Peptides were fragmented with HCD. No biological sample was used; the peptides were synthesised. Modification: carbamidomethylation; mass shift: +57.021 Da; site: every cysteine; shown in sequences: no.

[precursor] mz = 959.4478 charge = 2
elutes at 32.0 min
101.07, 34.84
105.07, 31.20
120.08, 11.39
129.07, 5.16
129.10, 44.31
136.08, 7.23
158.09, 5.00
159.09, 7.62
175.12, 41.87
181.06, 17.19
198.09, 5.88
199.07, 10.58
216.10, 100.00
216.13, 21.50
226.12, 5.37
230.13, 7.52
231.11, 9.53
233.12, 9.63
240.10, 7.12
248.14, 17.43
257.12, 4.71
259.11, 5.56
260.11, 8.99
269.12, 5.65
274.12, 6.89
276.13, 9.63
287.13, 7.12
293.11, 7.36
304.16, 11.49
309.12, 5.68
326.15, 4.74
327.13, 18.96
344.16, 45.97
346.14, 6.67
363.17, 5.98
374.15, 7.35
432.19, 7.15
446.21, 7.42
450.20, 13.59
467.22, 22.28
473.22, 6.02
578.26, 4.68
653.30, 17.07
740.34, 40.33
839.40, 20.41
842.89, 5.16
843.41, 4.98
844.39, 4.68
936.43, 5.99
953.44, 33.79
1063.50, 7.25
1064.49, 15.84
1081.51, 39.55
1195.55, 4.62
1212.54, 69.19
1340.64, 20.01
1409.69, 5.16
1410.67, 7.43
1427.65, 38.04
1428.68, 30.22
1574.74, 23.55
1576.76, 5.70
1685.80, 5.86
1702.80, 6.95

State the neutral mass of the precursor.
Mass (neutral) 1916.881 Da, computed as (m/z − 1.00728) × 2.

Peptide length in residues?
Its length is 15 residues.

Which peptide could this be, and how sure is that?
SQQFSKMQNVSWYER
How sure: very strong, 99%

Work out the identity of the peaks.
{"Q immonium": 101.07, "F immonium": 120.08, "Y immonium": 136.08, "y1-NH3+": 158.09, "W immonium": 159.09, "y1+": 175.12, "b2-H2O+": 198.09, "b2-NH3+": 199.07, "b2+": 216.10, "internal SK": 216.13, "internal QF-CO": 248.14, "internal QQ": 257.12, "internal MQ": 260.11, "internal SW": 274.12, "internal QF": 276.13, "y2-NH3+": 287.13, "internal YE": 293.11, "y2+": 304.16, "b3-H2O+": 326.15, "b3-NH3+": 327.13, "b3+": 344.16, "internal QFS": 363.17, "internal MQN": 374.15, "y3-NH3+": 450.20, "y3+": 467.22, "b4-H2O+": 473.22, "b5+": 578.26, "y4+": 653.30, "y5+": 740.34, "y6+": 839.40, "y13-H2O++": 842.89, "y7+": 953.44, "y8-H2O+": 1063.50, "y8-NH3+": 1064.49, "y8+": 1081.51, "y9+": 1212.54, "y10+": 1340.64, "y11+": 1427.65, "y12+": 1574.74, "y13+": 1702.80}

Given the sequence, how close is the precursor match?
-1.5 ppm, based on a calculated m/z of 959.4492.

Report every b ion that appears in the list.
b2, b3 and b5.

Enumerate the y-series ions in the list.
y1, y2, y3, y4, y5, y6, y7, y8, y9, y10, y11, y12 and y13.

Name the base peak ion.
The ion observed at m/z 216.10 is b2+. It represents the first 2 residues (SQ), charge 1+.